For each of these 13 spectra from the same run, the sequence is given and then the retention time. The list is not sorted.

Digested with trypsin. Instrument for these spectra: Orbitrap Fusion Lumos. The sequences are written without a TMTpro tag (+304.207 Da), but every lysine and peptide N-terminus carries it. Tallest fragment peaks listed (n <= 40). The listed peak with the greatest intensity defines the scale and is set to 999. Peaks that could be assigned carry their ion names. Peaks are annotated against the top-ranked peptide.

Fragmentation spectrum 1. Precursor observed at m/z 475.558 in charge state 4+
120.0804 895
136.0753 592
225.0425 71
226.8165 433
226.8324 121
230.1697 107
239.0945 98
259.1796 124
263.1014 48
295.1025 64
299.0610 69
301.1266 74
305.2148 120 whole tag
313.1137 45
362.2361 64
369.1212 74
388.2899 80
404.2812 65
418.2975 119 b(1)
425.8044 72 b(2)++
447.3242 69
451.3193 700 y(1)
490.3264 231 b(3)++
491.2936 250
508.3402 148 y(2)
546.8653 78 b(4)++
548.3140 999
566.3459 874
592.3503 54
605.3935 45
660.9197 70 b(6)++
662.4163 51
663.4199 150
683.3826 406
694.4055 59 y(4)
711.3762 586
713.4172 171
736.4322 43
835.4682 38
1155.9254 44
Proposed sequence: LKELIDAGK - 0.99
Retention time: 73.8 min

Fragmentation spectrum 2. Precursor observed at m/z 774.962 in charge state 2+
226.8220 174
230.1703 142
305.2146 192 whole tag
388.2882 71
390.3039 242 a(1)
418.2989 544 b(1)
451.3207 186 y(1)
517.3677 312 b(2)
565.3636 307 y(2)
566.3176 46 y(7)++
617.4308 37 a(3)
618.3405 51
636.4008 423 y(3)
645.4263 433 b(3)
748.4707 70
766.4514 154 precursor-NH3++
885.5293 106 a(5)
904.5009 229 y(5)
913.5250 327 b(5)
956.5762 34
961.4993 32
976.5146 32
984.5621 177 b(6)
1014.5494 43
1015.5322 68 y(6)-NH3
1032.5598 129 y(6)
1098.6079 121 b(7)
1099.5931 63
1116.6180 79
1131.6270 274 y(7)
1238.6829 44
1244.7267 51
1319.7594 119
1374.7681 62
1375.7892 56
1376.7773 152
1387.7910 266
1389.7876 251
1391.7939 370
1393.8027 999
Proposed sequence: IVQMHANK - 0.99
Retention time: 48.2 min

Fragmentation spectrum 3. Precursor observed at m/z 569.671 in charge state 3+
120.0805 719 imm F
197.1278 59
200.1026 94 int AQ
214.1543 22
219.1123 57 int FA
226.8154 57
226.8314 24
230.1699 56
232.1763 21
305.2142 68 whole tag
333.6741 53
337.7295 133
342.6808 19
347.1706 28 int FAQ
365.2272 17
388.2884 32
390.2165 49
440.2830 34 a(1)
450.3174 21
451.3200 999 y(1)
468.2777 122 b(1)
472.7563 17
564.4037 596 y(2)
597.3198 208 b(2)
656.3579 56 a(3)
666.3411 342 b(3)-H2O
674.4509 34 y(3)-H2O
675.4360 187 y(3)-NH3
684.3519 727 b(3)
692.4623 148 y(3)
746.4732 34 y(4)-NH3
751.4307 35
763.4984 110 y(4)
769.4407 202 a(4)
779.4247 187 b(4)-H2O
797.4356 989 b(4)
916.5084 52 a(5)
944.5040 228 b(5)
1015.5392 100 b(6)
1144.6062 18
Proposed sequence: YESLFAQLK - 0.99
Retention time: 84.3 min

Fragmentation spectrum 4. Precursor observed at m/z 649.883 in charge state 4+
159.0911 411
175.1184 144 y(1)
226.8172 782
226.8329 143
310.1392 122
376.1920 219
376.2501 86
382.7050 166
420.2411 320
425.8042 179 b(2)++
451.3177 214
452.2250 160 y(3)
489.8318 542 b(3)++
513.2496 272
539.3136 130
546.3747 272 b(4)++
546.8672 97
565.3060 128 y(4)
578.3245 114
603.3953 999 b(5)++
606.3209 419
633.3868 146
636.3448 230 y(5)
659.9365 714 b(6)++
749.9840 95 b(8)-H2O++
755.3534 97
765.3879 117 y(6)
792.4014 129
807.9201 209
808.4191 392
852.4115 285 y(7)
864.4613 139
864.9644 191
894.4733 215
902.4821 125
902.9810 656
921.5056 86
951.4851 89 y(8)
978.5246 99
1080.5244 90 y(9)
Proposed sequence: IKQINLPTEVSEAIYNR - 0.90
Further peaks fit a co-eluting peptide: DWWPNQLRVDLLNQHSNR/4 at m/z 649.59, with 376.1920 [y(3)]; 513.2496 [y(4)]; 606.3209 [b(2)]; 755.3534 [y(6)]; 792.4014 [b(3)]
Retention time: 80.9 min

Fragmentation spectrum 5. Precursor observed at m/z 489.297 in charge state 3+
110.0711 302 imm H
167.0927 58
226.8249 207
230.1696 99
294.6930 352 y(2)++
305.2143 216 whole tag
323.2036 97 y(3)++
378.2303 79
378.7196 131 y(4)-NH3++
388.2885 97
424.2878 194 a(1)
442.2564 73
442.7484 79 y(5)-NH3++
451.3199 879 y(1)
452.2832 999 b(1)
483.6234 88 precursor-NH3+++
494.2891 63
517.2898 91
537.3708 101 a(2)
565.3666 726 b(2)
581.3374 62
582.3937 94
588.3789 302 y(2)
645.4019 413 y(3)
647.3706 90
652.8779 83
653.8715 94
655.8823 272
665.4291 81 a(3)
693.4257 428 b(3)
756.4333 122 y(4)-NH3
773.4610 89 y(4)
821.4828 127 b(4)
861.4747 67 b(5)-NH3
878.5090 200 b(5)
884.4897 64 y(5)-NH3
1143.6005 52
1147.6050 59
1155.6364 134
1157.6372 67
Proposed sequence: FIQQGHK - 0.99
Retention time: 46.2 min

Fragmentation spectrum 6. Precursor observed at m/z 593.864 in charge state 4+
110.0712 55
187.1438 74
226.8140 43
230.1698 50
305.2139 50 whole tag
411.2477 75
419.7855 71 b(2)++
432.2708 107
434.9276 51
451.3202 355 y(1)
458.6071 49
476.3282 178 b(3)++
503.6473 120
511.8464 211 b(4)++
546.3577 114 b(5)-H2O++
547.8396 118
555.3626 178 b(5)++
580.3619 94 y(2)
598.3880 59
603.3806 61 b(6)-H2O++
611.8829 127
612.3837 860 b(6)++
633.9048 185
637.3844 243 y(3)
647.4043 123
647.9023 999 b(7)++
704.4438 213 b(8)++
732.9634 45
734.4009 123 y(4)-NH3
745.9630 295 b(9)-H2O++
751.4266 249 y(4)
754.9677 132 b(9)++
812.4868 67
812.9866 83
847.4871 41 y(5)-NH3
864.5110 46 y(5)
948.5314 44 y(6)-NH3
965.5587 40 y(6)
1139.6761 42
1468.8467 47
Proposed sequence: KTIASNAITINGEK - 0.99
Retention time: 59.2 min

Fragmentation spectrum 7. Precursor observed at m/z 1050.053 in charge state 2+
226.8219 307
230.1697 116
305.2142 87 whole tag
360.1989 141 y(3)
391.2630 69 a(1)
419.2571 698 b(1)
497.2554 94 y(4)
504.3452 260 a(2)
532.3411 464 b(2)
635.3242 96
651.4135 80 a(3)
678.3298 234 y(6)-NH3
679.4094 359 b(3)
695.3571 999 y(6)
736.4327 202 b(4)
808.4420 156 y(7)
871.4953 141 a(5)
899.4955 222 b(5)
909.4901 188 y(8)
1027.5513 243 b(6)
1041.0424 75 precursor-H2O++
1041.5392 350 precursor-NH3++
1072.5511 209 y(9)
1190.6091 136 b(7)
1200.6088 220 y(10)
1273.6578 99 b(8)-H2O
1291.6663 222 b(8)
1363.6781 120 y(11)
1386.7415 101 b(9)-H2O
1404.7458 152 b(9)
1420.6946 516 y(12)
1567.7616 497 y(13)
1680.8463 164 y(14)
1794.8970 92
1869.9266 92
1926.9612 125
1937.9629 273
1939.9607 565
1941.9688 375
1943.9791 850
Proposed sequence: NIFGYQYTIPTHQGR - 0.99
Retention time: 68.5 min

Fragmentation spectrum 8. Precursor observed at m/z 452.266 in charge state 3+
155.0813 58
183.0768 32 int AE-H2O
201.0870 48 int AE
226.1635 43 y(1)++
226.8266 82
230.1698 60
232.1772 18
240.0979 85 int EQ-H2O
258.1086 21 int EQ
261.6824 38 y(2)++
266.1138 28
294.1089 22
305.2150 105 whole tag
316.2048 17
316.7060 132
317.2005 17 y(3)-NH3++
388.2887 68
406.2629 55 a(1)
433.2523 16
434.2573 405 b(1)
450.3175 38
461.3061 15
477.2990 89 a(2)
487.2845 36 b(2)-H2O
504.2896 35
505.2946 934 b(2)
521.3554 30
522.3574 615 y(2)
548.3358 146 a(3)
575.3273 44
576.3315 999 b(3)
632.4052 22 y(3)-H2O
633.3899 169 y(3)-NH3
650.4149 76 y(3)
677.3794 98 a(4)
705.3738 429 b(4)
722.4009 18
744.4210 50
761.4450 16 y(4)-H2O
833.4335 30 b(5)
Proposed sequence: EAAEQAK - 0.98
Retention time: 33.5 min

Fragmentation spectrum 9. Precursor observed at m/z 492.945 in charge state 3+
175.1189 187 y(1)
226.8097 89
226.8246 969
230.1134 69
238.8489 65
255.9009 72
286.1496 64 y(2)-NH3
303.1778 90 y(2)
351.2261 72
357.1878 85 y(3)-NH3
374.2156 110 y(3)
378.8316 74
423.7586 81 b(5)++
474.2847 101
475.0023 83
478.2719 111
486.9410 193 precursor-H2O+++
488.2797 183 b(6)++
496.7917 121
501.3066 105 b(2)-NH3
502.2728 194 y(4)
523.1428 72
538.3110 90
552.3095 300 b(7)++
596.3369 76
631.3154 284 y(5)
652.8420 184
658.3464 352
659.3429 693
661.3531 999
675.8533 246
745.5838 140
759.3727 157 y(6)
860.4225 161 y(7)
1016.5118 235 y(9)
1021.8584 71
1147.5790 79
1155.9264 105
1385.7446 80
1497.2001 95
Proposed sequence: RGVTQEQAQR - 0.99
Retention time: 21.0 min

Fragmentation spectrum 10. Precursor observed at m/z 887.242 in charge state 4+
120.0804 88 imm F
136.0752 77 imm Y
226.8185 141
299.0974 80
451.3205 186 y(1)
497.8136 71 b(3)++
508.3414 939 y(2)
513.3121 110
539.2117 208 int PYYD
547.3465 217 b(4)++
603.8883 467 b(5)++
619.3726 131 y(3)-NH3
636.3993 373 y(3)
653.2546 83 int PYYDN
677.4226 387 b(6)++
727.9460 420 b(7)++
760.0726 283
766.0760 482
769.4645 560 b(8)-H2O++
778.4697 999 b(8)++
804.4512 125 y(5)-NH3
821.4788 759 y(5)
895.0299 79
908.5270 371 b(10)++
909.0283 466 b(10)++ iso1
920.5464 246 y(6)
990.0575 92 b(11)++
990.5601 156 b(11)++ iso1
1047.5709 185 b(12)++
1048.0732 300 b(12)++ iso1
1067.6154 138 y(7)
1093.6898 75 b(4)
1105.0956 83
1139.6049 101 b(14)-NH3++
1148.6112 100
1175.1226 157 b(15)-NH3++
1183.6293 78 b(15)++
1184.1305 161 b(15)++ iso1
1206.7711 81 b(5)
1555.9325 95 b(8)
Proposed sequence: EKQVLFTTPYYDNSALFVGQQGK - 0.98
Retention time: 82.2 min

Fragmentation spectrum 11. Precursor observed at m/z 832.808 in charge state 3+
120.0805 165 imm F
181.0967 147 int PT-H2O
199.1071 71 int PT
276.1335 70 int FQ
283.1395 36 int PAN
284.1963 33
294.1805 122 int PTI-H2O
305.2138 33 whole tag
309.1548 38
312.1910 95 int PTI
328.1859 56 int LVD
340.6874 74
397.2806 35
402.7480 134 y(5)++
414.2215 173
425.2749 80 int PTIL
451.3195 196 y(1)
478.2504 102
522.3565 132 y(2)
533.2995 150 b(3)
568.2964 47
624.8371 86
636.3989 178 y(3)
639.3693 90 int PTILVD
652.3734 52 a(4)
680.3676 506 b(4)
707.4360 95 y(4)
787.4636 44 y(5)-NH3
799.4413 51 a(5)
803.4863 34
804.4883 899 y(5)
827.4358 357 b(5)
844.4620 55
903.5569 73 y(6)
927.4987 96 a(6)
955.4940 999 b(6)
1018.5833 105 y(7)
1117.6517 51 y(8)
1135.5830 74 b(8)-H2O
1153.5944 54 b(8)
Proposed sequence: GGNFFQPTILVDVPANAK - 0.99
Retention time: 86.1 min

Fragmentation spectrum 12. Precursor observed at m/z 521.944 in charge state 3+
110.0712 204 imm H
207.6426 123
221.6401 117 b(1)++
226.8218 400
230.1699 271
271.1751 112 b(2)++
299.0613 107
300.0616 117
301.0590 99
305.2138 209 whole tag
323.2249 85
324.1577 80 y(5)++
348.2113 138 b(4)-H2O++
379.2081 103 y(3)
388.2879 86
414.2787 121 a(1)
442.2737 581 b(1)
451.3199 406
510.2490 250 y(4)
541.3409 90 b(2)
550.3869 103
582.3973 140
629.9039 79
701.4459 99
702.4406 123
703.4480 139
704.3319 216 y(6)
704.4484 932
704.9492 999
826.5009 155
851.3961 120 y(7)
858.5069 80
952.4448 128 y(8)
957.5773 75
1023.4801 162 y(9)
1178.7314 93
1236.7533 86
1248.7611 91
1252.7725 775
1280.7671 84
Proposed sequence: HVATFGHMFGR - 0.99
Retention time: 54.7 min

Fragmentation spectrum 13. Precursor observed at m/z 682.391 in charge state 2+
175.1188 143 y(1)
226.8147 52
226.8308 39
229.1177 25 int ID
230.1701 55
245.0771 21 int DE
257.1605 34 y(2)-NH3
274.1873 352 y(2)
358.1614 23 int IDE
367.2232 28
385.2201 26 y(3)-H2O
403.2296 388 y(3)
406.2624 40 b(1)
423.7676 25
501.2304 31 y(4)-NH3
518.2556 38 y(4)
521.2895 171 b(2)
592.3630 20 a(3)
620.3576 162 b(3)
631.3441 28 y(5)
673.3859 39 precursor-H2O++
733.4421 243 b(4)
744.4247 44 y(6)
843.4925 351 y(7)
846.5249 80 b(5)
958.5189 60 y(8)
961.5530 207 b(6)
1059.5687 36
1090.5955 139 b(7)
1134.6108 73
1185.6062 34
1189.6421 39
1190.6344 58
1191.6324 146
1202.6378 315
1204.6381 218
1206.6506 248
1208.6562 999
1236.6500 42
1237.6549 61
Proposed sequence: TDVLIDEVR - 0.99
Retention time: 64.0 min